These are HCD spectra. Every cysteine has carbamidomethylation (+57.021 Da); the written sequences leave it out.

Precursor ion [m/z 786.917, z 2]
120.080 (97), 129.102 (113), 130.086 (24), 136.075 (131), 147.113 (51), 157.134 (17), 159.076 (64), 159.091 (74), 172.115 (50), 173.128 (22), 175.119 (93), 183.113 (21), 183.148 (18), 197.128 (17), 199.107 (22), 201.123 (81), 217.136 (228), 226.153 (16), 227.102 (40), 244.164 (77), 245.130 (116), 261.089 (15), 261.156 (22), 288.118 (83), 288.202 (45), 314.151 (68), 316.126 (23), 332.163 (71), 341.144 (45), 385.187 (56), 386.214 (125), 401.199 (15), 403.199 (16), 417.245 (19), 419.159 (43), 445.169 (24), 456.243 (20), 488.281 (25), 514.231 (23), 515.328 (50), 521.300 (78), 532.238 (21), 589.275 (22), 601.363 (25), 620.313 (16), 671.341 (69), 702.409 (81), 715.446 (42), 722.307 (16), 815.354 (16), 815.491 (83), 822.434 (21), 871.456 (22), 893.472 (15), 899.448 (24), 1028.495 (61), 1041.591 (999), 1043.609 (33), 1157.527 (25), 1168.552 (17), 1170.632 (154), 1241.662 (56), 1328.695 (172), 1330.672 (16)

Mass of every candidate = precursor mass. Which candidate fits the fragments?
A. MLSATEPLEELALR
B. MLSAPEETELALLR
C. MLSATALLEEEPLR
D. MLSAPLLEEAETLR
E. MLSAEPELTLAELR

The peptide is MLSAEPELTLAELR (E). b and y ion matches: 9 for A, 9 for B, 8 for C, 8 for D and 16 for E.

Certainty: firm
Peak labels: {"175.12": "y1+", "288.20": "y2+", "417.25": "y3+", "488.28": "y4+", "601.36": "y5+", "702.41": "y6+", "815.49": "y7+", "1041.59": "y9+", "521.30": "y9++", "1170.63": "y10+", "1241.66": "y11+", "1328.70": "y12+", "245.13": "b2+", "332.16": "b3+", "403.20": "b4+", "532.24": "b5+", "314.15": "b3-H2O+", "385.19": "b4-H2O+", "514.23": "b5-H2O+", "217.14": "a2+", "159.08": "internal SA", "173.13": "internal LS-CO", "183.11": "internal LS-H2O", "199.11": "internal EP-CO", "201.12": "internal LS", "227.10": "internal EP", "288.12": "internal SAE", "401.20": "internal LSAE"}